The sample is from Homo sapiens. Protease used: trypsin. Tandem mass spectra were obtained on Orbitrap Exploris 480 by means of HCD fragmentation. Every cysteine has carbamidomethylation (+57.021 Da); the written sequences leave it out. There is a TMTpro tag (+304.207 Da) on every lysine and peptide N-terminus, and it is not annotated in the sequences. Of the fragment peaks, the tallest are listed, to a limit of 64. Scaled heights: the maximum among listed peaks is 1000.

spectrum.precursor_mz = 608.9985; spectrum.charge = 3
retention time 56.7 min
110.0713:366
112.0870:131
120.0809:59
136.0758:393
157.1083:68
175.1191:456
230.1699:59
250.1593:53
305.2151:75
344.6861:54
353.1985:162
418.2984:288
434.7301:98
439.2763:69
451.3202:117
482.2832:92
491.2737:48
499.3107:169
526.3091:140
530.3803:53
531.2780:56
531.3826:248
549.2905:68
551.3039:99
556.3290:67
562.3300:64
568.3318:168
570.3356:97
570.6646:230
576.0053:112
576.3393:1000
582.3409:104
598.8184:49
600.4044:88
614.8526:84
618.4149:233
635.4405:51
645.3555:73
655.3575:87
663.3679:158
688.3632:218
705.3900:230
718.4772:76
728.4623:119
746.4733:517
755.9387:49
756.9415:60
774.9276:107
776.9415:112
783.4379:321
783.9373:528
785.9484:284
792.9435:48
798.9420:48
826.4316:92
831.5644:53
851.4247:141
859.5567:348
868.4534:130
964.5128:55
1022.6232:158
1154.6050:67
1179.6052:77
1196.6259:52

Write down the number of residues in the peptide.
Its length is 12 residues.

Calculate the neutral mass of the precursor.
From (m/z − 1.00728) × 3 we get 1823.974 Da.

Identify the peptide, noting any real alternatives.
{"LLSQLYHS(ph)PARR": "99%"}

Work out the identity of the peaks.
m/z 576.3393: p-H3PO4+++
m/z 746.4733: b4
m/z 175.1191: y1
m/z 136.0758: Imm-Y
m/z 110.0713: Imm-H
m/z 859.5567: b5
m/z 418.2984: b1
m/z 531.3826: b2
m/z 618.4149: b3
m/z 705.3900: y6-H3PO4
m/z 499.3107: y4
m/z 568.3318: y5-H3PO4
m/z 353.1985: y6-H3PO4++
m/z 1022.6232: b6
m/z 112.0870: Imm-R-NH3
m/z 868.4534: y7-H3PO4
m/z 728.4623: b4-H2O
m/z 434.7301: y7-H3PO4++
m/z 482.2832: y4-NH3
m/z 600.4044: b3-H2O
m/z 655.3575: y11-H3PO4++
m/z 614.8526: b8-H3PO4++
m/z 718.4772: a4
m/z 305.2151: whole tag
m/z 157.1083: y1-H2O
m/z 250.1593: y4++
m/z 831.5644: a5
m/z 1196.6259: y10-H3PO4
m/z 598.8184: y10-H3PO4++
m/z 491.2737: y8-H3PO4++

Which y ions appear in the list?
y1 and y4.